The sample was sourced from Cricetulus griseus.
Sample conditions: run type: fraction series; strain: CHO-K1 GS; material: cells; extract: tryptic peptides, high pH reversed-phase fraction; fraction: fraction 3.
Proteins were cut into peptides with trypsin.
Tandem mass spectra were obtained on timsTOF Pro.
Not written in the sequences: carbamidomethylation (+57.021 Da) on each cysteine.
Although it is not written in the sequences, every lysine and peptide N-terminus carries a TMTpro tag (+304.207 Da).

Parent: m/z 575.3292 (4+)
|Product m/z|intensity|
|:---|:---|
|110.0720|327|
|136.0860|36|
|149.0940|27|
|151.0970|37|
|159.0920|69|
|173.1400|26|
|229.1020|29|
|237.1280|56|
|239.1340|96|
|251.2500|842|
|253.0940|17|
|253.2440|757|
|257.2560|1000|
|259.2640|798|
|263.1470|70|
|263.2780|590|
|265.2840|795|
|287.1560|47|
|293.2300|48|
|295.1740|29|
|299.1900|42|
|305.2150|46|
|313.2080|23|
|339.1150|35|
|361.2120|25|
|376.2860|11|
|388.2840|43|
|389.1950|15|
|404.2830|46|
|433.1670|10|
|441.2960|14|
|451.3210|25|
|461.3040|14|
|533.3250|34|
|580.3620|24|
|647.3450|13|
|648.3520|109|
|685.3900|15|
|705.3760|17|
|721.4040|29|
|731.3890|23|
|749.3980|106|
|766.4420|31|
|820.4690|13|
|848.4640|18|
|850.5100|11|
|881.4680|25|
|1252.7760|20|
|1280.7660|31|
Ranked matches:
- VEDTVKHDWEK | 90%
Modified residues: only the fixed ones; Formula: C85[13C]21H167N19[15N]6O30; Monoisotopic mass: 2297.2837 Da; Precursor mass error: +1.7 ppm; Matched intensity: 15%; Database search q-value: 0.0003; Neutral mass: 2297.288 Da
Peak labels: H immonium 110.0720, W immonium 159.0920, tag ion 305.2150, a1 376.2860, b1 404.2830, y1 451.3210, b2 533.3250, y2 580.3620, b3 648.3520, a4 721.4040, b4-H2O 731.3890, b4 749.3980, y3 766.4420, a5 820.4690, b5 848.4640, y4 881.4680, a6 1252.7760, b6 1280.7660